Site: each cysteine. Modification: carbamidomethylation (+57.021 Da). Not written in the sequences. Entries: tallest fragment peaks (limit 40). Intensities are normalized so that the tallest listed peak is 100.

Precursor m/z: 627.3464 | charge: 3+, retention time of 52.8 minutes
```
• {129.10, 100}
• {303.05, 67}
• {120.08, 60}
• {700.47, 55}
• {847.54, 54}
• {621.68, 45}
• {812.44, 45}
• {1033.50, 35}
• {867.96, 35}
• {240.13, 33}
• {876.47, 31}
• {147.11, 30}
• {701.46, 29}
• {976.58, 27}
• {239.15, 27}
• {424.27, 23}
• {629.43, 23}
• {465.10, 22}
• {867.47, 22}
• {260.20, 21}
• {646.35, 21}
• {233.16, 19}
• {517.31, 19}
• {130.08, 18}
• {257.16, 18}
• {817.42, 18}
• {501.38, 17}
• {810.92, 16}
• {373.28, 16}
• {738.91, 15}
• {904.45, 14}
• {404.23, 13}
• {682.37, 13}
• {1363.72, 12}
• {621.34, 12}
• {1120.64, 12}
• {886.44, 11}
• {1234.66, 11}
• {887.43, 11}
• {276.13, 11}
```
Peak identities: y1 +K = 147.11, y2 +L = 260.20, y3 +L = 373.28, y4 +K = 501.38, y5 +Q = 629.43, y6 +A = 700.47, y7 +F = 847.54, y7++ = 424.27, y8 +E = 976.58, y10 +GS = 1120.64, y12 +EN = 1363.72, y12++ = 682.37, y13++ +I = 738.91, y14++ +F = 812.44, y15++ +Q = 876.47, b2 +KQ = 257.16, b3 +F = 404.23, b4 +I = 517.31, b5 +E = 646.35, b7 +NG = 817.42, b8 +S = 904.45, b9 +E = 1033.50, b14++ = 810.92, b15++ +L = 867.47, y1-H2O = 129.10, y1-NH3 = 130.08, y15-NH3++ = 867.96, b2-H2O = 239.15, b2-NH3 = 240.13, b2-H2O++ = 120.08, b8-H2O = 886.44, b8-NH3 = 887.43, precursor-H2O+++ = 621.34, precursor-NH3+++ = 621.68, internal QF = 276.13
ID: KQFIENGSEFAQKLLK
Confidence: secure, 99%
Could also be: none found
Mods: none
Calculated mass: 1879.0203 Da
Precursor mass error: -1.6 ppm
Matched intensity: 86%
Bonds covered: 15 of 15
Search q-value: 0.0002
From protein: Extracellular glycoprotein lacritin (LACRT, Q9GZZ8)
Position in protein: 114-129
Protein's organism: Homo sapiens
Measured neutral mass: 1879.017 Da

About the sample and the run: The origin of the sample is Homo sapiens. Sample details: material: tear fluid; extract: endogenous peptides (10 kDa filtrate). These are peptides measured without any protease digest. Setup: Orbitrap Eclipse, HCD.